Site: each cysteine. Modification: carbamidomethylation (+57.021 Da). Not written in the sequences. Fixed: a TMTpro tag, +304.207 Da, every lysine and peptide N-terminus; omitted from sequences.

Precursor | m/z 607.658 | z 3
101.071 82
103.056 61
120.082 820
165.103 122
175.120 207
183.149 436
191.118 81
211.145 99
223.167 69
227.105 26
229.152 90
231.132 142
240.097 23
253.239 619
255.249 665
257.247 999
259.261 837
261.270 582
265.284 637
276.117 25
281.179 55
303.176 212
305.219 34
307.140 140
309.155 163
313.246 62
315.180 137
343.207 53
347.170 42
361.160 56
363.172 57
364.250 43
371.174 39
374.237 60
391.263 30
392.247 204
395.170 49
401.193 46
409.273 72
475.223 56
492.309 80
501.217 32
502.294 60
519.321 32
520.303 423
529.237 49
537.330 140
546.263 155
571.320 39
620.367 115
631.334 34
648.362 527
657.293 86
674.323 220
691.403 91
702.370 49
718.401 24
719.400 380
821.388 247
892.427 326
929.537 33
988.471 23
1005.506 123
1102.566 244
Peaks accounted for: 175.120 = y1 +R | 303.176 = y2 +Q | 475.223 = y4 +GD | 546.263 = y5 +A | 674.323 = y6 +Q | 821.388 = y7 +F | 892.427 = y8 +A | 1005.506 = y9 +L | 1102.566 = y10 +P | 392.247 = b1 +S | 520.303 = b2 +Q | 648.362 = b3 +Q | 719.400 = b4 +A | 929.537 = b6 +PL | 529.237 = y5-NH3 | 657.293 = y6-NH3 | 988.471 = y9-NH3 | 502.294 = b2-H2O | 631.334 = b3-NH3 | 702.370 = b4-NH3 | 364.250 = a1 | 492.309 = a2 | 620.367 = a3 | 691.403 = a4 | 183.149 = int(PL-CO) | 211.145 = int(PL) | 347.170 = int(AFQ) | 101.071 = imm Q | 120.082 = imm F
First choice: SQQAPLAFQAGDQR 0.99
Modified residues: only the fixed ones; Molecular formula: C72[13C]7H126N22[15N]2O25; Explained intensity: 46%; Cleavages seen: 12 of 13; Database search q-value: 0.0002; Observed mass: 1819.952 Da

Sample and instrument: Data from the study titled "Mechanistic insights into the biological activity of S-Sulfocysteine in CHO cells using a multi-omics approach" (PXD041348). The sample material stems from Cricetulus griseus. The digesting enzyme was trypsin. Acquisition was done on timsTOF Pro.